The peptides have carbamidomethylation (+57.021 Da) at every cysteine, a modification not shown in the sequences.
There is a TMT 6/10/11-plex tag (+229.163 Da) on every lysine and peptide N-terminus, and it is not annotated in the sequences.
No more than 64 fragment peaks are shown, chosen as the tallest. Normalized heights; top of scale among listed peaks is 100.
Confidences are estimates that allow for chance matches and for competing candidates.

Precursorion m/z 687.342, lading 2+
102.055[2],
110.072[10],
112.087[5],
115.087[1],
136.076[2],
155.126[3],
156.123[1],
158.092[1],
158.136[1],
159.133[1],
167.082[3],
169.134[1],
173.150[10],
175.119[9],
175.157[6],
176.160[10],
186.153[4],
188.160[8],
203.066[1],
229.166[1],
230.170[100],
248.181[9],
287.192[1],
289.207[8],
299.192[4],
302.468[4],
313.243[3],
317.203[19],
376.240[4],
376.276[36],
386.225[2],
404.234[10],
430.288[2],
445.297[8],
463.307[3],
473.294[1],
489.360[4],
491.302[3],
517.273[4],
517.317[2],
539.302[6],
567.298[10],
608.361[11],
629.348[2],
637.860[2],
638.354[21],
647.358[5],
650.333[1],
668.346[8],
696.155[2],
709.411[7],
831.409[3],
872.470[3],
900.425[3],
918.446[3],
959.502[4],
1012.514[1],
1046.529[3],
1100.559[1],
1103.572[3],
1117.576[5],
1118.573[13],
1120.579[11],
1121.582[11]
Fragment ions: y1 +K (376.276), b1 +S (317.203), b2 +S (404.234), b3 +Y (567.298), b4 +T (668.346), b5 +Y (831.409), y2-H3PO4 (445.297), y3-H3PO4 (608.361), y4-H3PO4 (709.411), y5-H3PO4 (872.470), y6-H3PO4 (959.502), b2-H2O (386.225), b4-H2O (650.333), b6-H3PO4 (900.425), a1 (289.207), a2 (376.240), a3 (539.302), precursor-H3PO4++ (638.354), imm(Y) (136.076), cleaved tag (230.170)
Interpretation: SSYTYS(+79.97)K
Confidence: very high
Matched intensity: 59%; Cleavages seen: 6 of 6; From protein: E3 ubiquitin-protein ligase RBBP6 (RBBP6, Q7Z6E9); Protein's organism: Homo sapiens; Observed mass: 1372.669 Da

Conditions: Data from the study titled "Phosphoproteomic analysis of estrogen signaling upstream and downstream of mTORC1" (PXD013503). In terms of species, the sample is from Homo sapiens. What were the spectra measured on? Q Exactive.